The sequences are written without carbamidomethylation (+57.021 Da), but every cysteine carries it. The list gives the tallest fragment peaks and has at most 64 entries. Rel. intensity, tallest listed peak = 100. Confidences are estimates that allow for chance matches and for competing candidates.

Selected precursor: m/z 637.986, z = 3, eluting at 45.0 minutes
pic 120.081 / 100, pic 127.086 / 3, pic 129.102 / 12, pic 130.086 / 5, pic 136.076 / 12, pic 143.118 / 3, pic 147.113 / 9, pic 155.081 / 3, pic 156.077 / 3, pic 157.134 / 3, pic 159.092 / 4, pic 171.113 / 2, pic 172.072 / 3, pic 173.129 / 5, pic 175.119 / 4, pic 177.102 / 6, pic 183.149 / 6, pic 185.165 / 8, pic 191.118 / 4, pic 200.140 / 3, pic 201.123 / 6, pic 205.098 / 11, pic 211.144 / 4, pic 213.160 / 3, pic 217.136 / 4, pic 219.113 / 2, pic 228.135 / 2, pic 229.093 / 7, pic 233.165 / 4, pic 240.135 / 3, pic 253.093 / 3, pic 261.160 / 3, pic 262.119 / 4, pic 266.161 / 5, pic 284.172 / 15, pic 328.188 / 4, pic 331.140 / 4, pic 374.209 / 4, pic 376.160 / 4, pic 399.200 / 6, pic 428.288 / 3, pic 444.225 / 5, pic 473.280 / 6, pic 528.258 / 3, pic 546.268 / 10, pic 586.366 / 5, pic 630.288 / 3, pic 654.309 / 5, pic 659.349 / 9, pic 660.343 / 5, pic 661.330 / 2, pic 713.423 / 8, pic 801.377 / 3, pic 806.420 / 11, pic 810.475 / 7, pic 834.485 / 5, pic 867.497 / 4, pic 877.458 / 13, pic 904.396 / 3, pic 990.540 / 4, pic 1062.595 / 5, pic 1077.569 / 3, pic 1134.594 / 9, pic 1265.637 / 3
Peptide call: FGGNLGTMGSLAFLFDHK (very high)
Modified residues: none
Formula: C88H130N22O24S
Calculated monoisotopic mass: 1910.9349 Da
Intensity explained: 69%
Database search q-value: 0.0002
Observed mass: 1910.936 Da
Ions assigned: 120.081 [F immonium] | 284.172 [y2] | 877.458 [y7] | 129.102 [y1-H2O] | 806.420 [y6] | 205.098 [b2] | 546.268 [b6] | 659.349 [y5] | 147.113 [y1] | 1134.594 [y10] | 229.093 [internal-GGN] | 399.200 [y3] | 177.102 [a2] | 201.123 [internal-SL] | 266.161 [y2-H2O] | 130.086 [y1-NH3] | 173.129 [internal-SL-CO] | 191.118 [internal-AF-CO] | 233.165 [internal-FL-CO] | 376.160 [b4] | 990.540 [y8] | 262.119 [b3] | 172.072 [internal-GN] | 1077.569 [y9] | 1265.637 [y11] | 143.118 [internal-LG-CO] | 253.093 [internal-DH] | 630.288 [b7-NH3] | 904.396 [b10-H2O] | 200.140 [internal-NL-CO] | 528.258 [b6-H2O] | 261.160 [internal-FL] | 171.113 [internal-LG] | 228.135 [internal-NL] | 219.113 [internal-AF]

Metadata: Protease: trypsin. Tandem mass spectra were obtained on Q Exactive HF by means of HCD fragmentation.